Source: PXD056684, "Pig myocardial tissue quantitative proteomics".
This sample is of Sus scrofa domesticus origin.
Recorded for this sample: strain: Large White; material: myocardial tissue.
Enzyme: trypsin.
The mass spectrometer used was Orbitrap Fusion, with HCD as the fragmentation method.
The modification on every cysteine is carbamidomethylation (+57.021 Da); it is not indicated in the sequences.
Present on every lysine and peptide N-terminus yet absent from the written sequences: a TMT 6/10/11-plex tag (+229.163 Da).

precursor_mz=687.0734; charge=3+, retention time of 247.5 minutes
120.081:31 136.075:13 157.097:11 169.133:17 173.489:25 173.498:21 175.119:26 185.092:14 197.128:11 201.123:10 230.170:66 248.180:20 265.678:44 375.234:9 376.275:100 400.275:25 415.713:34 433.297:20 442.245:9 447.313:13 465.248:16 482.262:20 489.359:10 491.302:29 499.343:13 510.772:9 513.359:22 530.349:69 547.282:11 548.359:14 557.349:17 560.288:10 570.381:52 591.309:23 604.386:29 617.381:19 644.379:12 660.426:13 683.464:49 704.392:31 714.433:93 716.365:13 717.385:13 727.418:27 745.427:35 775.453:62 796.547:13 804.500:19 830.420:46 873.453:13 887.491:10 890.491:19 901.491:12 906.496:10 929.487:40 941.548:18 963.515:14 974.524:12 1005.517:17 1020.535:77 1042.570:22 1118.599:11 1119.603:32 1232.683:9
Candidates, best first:
* AVIFDMGGVLIPSPGK: 99%
PTMs: only the fixed ones
Molecular formula: C90[13C]8H161N19[15N]2O24S
Explained intensity: 43%
Cleavages seen: 14 of 15
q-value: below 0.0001
Observed mass: 2058.198 Da
Order not fixed by the main ion series: A1-V2
Fragment assignments: {"376.275": "y1", "433.297": "y2", "530.349": "y3", "265.678": "y3(2+)", "617.381": "y4", "714.433": "y5", "400.275": "b2", "513.359": "b3", "660.426": "b4", "775.453": "b5", "906.496": "b6", "963.515": "b7", "1020.535": "b8", "1119.603": "b9", "1232.683": "b10", "120.081": "Imm-F", "230.170": "cleaved tag"}
Likely co-fragmented peptide: VLDSTPVLDSVLSESLR, charge 3, m/z 687.05; its peaks: y1 175.119, y3 375.234, b3 557.349, y5 591.309, b4 644.379, y6 704.392, b5 745.427, y8 890.491, b7 941.548, y9 1005.517, y10 1118.599